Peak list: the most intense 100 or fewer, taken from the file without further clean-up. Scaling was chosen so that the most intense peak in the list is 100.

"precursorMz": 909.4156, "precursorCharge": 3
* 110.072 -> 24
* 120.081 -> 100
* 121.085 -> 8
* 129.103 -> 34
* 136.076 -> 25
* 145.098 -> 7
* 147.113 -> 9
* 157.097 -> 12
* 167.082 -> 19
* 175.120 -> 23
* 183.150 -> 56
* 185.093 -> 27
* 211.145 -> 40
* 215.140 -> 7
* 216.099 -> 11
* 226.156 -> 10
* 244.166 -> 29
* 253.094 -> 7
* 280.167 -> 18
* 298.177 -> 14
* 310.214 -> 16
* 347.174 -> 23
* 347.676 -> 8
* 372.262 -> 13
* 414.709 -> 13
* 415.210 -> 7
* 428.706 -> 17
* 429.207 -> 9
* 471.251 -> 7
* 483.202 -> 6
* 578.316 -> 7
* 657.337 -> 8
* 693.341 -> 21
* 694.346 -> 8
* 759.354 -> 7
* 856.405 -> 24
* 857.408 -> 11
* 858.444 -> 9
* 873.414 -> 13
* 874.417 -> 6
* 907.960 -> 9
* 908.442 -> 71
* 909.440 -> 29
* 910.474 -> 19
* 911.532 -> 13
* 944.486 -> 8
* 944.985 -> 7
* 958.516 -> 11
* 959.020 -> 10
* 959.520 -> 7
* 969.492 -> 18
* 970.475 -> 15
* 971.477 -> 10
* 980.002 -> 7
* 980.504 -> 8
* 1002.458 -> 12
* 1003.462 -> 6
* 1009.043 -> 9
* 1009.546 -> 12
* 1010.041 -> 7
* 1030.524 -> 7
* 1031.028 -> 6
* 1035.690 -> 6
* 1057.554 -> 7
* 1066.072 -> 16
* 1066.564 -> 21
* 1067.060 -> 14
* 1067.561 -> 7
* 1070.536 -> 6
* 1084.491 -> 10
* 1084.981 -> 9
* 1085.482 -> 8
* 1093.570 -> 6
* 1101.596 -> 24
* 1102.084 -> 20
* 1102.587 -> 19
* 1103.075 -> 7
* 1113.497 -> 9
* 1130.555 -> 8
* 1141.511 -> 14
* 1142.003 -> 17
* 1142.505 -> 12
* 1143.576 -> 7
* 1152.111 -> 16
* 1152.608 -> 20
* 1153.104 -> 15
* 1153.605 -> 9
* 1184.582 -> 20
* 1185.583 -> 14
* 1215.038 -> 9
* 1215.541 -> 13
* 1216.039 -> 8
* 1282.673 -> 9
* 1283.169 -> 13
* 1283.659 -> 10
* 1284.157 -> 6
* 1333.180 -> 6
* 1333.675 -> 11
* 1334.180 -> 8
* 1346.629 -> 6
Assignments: 175.120 [y1 +R] | 657.337 [y5] | 873.414 [y7 +SE] | 1002.458 [y8 +E] | 1130.555 [y9 +K] | 1346.629 [y11 +SE] | 1084.491 [y18^2] | 1141.511 [y20^2 +GG] | 1215.038 [y21^2 +F] | 185.093 [b2 +PS] | 298.177 [b3 +L] | 167.082 [b2-H2O] | 280.167 [b3-H2O] | 157.097 [a2] | 120.081 [immonium F] | 136.076 [immonium Y] | 121.085 [immonium F 13C] | 874.417 [y7 13C] | 1003.462 [y8 13C] | 1142.003 [y20^2 13C] | 1142.505 [y20^2 13C2] | 1215.541 [y21^2 13C] | 1216.039 [y21^2 13C2]
Possible peptides:
- PSLFGGPMTTFEDSEKESEYGYVR (confidence 0.50)
- PSIFGGPMTTFEDSEKESEYGYVR (confidence 0.50)

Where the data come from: The proteins were cleaved with trypsin. Fragmentation by HCD.